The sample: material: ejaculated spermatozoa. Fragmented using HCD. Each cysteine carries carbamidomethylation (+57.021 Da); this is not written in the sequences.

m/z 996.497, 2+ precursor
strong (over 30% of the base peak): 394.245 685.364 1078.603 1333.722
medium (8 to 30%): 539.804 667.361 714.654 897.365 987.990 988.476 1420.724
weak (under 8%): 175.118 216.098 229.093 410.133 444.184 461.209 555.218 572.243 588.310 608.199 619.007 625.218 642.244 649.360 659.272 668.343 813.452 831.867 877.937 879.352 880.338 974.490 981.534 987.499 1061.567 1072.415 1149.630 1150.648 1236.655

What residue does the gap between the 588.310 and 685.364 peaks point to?
The two peaks differ by 97.054; this matches proline (P), residue mass 97.053.

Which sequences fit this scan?
TNNNQSPSAPPAKPPSTQR
Confidence: 99%
Could also be: nothing close

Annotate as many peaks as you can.
175.118 is y1+ | 588.310 is y5+ | 685.364 is y6+ | 813.452 is y7+ | 981.534 is y9+ | 1078.603 is y10+ | 539.804 is y10++ | 1149.630 is y11+ | 1236.655 is y12+ | 1333.722 is y13+ | 667.361 is y13++ | 216.098 is b2+ | 444.184 is b4+ | 572.243 is b5+ | 659.272 is b6+ | 668.343 is y6-NH3+ | 1061.567 is y10-NH3+ | 555.218 is b5-NH3+ | 642.244 is b6-NH3+ | 897.365 is b9-NH3+ | 987.499 is prec-H2O++ | 987.990 is prec-NH3++ | 229.093 is internal-NN | 394.245 is internal-PPAK

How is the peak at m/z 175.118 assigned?
The ion y1+ gives the peak at m/z 175.118; it corresponds to the last residue (R), charge 1+.

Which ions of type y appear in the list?
y1, y5, y6, y7, y9, y10, y11, y12 and y13.

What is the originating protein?
A-kinase anchor protein 4 (AKAP4, Q5JQC9), residues 185 to 203.

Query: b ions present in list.
b2, b4, b5 and b6.